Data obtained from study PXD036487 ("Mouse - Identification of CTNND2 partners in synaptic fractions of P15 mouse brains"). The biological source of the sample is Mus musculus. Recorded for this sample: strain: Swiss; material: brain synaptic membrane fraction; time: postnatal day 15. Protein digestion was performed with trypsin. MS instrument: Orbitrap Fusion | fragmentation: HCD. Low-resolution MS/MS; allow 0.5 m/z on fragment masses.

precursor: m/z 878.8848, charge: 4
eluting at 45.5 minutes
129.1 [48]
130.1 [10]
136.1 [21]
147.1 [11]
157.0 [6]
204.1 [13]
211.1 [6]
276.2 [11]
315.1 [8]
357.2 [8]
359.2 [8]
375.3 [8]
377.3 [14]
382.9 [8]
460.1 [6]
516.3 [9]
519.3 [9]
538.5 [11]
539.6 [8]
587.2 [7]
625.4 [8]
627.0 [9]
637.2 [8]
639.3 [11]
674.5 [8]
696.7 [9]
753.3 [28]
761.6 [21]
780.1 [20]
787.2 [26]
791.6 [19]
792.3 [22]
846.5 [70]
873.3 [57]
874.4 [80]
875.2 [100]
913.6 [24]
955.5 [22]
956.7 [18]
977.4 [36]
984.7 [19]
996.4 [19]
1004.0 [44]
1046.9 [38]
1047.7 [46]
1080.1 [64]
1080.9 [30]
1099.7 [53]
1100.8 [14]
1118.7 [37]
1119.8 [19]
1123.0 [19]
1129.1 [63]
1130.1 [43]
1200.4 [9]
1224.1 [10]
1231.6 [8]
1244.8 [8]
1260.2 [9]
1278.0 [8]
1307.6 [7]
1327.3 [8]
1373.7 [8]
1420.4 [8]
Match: KFVEGVDSDYHDENMYYSQSSMFPHRSEK
ID confidence: near certain, 99%
Chemical formula: C153H218N40O52S2
Monoisotopic mass: 3511.5085 Da
Intensity explained: 39%
Organism: Mus musculus
Neutral mass: 3511.510 Da
Order taken from the database: F2-V3, G5-D7, S8-D9, Y10-D12, N14-S21, M22-F23, P24-H25, R26-E28
Ion assignments:
1080.1  y27^3+ or b27^3+
1129.1  y28^3+
129.1  y1-18
1004.0  y25^3+
1046.9  b17^2+ or y26^3+
1118.7  y18^2+ or y9
977.4  b9
753.3  y6
913.6  y22^3+
136.1  imm. Y
761.6  b13^2+
1123.0  b28^3+ or y28-18^3+
996.4  y16^2+
377.3  y6^2+
276.2  b2 or y2
639.3  b11^2+ or y5-17
147.1  y1
516.3  y8^2+
519.3  y4
696.7  b12^2+
375.3  b3
357.2  b3-18